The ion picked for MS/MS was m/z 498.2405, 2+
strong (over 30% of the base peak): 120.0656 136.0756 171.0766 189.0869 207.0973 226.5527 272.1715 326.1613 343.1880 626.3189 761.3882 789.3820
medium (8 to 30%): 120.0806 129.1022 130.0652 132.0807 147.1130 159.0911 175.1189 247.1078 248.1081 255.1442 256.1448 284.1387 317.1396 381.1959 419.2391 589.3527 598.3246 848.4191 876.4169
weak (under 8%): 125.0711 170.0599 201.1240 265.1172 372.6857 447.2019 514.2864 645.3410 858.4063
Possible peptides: {"WRPWYST": "95%"}
Mods: none | Calculated monoisotopic mass: 994.4661 Da | Error: +0.3 ppm | Bonds covered: 4 of 6 | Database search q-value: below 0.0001 | Peptide ends: one end was not made by the enzyme | Stretches of unproven order: W1-R2, P3-W4
Interpreted peaks: 120.0656 is y1 | 207.0973 is y2 | 343.1880 is b2 | 626.3189 is b4 | 789.3820 is b5 | 876.4169 is b6 | 189.0869 is y2-18 | 326.1613 is b2-17 | 858.4063 is b6-18 | 598.3246 is a4 | 761.3882 is a5 | 848.4191 is a6 | 256.1448 is int PW-28 | 284.1387 is int PW | 447.2019 is int PWY | 136.0756 is Y immonium | 159.0911 is W immonium

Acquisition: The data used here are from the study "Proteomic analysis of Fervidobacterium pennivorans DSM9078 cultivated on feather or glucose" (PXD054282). Source organism: Fervidobacterium pennivorans DSM 9078. Protein digestion was performed with trypsin. The instrument used was Orbitrap Exploris 480.